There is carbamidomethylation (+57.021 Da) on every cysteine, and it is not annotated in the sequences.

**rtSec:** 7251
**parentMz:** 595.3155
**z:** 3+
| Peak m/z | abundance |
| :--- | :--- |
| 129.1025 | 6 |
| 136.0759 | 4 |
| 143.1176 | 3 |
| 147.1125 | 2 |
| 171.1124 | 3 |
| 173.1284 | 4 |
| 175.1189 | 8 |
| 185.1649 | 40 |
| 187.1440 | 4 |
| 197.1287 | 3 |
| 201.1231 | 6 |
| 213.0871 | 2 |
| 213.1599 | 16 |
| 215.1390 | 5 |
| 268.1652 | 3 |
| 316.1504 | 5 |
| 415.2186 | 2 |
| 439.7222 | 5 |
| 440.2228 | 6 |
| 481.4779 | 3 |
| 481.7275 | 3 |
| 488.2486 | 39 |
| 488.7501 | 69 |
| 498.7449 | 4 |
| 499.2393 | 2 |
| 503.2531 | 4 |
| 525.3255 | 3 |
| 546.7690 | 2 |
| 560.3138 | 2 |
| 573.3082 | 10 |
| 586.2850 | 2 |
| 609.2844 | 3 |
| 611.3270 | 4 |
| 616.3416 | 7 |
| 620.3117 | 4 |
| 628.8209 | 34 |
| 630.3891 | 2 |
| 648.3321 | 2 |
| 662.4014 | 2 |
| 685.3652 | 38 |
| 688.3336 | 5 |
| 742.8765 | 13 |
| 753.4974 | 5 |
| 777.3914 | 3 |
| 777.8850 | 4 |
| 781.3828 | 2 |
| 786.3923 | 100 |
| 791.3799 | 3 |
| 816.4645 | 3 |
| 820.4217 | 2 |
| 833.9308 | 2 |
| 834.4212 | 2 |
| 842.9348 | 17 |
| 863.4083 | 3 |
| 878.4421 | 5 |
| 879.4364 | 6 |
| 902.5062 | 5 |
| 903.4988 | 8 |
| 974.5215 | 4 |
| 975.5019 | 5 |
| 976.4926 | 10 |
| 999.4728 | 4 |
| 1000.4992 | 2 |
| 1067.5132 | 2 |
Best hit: VLSDLPSRLDDQAQAR, probability 99%
Molecular formula: C74H126N24O27; Calculated monoisotopic mass: 1782.9224 Da; Precursor mass error: +1.3 ppm; Explained intensity: 54%; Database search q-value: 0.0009; Observed mass: 1782.925 Da
Annotated peaks:
* 173.1284 = internal-LS-CO
* 175.1189 = y1
* 185.1649 = a2
* 201.1231 = internal-LS
* 213.1599 = b2
* 316.1504 = internal-LSD
* 415.2186 = b4
* 573.3082 = y5
* 620.3117 = y11-NH3 2+
* 628.8209 = y11 2+
* 685.3652 = y12 2+
* 688.3336 = y6
* 742.8765 = y13 2+
* 777.3914 = y14-H2O 2+
* 777.8850 = y14-NH3 2+
* 786.3923 = y14 2+
* 833.9308 = y15-H2O 2+
* 834.4212 = y15-NH3 2+
* 842.9348 = y15 2+

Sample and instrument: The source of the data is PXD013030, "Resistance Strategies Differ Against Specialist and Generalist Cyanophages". Conditions of this sample: organism: Synechococcus; treatment: cyanophage infection. Enzymatic digestion was performed using trypsin. Measured on Q Exactive (HCD).